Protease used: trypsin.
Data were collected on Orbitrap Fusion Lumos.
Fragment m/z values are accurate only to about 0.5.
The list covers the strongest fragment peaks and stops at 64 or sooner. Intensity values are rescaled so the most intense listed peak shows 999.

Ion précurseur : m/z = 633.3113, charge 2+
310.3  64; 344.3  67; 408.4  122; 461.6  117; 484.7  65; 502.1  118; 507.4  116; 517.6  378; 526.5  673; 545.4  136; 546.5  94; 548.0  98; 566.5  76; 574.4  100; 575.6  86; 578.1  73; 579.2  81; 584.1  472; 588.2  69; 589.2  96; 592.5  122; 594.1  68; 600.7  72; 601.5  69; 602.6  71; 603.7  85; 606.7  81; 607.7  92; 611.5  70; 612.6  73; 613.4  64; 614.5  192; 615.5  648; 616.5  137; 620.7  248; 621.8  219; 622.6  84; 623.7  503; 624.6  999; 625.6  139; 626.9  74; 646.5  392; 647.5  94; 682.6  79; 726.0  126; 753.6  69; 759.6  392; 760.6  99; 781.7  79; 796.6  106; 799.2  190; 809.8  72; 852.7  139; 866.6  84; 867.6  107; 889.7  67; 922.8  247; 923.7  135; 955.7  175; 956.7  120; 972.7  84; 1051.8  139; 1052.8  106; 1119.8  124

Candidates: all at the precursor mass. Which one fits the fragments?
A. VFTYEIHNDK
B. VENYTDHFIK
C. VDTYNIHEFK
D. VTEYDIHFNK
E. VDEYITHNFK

Result: E, VDEYITHNFK. Looking at matched b and y ions, we get 3 for A, 5 for B, 5 for C, 4 for D and 14 for E.

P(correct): 0.99
Fragment ions: 624.6 [precursor-H2O 2+], 526.5 [y8 2+], 584.1 [y9 2+], 646.5 [y5], 759.6 [y6], 517.6 [y8-H2O 2+], 620.7 [b5], 922.8 [y7], 955.7 [b8-NH3], 1051.8 [y8], 545.4 [y4], 923.7 [y7 isotope], 1119.8 [b9], 408.4 [y3], 956.7 [b8-NH3 isotope], 507.4 [b4], 1052.8 [y8 isotope], 760.6 [y6 isotope], 647.5 [y5 isotope], 972.7 [b8], 602.6 [b5-H2O], 344.3 [b3]